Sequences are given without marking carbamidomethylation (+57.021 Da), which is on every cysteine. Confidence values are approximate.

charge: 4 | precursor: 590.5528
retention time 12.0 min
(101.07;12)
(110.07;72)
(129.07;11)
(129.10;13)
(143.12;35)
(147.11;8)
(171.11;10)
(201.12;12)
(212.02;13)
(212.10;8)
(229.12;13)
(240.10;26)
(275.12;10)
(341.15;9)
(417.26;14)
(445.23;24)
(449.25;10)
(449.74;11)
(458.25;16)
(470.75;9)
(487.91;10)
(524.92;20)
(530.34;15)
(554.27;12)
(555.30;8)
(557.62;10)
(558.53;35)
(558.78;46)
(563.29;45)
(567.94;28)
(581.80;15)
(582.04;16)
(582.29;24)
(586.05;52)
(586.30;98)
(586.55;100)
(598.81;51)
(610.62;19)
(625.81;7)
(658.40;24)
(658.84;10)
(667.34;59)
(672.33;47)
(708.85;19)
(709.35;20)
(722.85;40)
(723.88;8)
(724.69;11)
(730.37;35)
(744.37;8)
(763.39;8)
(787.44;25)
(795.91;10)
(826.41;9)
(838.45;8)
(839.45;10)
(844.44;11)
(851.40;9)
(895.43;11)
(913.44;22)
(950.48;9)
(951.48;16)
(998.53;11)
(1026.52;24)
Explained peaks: y1+ at 147.11 | y3+ at 417.26 | y4+ at 530.34 | y5+ at 658.40 | y6+ at 787.44 | y7++ at 458.25 | y9++ at 555.30 | y10++ at 598.81 | y11++ at 667.34 | y11+++ at 445.23 | y12++ at 723.88 | y14++ at 795.91 | y15++ at 844.44 | y15+++ at 563.29 | y19+++ at 730.37 | y20+++ at 763.39 | b2+ at 171.11 | b6+ at 672.33 | b8+ at 826.41 | b9+ at 913.44 | b10+ at 1026.52 | b11++ at 582.29 | b12++ at 625.81 | b14++ at 722.85 | b15+++ at 524.92 | b16++ at 851.40 | b16+++ at 567.94 | b17+++ at 610.62 | y1-H2O+ at 129.10 | y7-H2O++ at 449.25 | y7-NH3++ at 449.74 | b9-H2O+ at 895.43 | a2+ at 143.12 | a10+ at 998.53 | precursor-H2O++++ at 586.05 | precursor-NH3++++ at 586.30 | int(SL) at 201.12 | imm Q at 101.07 | imm H at 110.07 | precursor-NH3++++ M+1 at 586.55
Candidates:
1. AVSREEPGSLHSGHQEQLNRK: 0.99
Mods: none | Monoisotopic mass: 2358.1789 Da | Precursor mass error: +1.4 ppm | Share of listed intensity explained: 75% | From protein: Zinc finger protein with KRAB and SCAN domains 2 (ZKSCAN2, Q63HK3) | Location: 166-186

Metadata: Origin (species): Homo sapiens. Peptides were produced with trypsin as the protease. Fragmentation = HCD.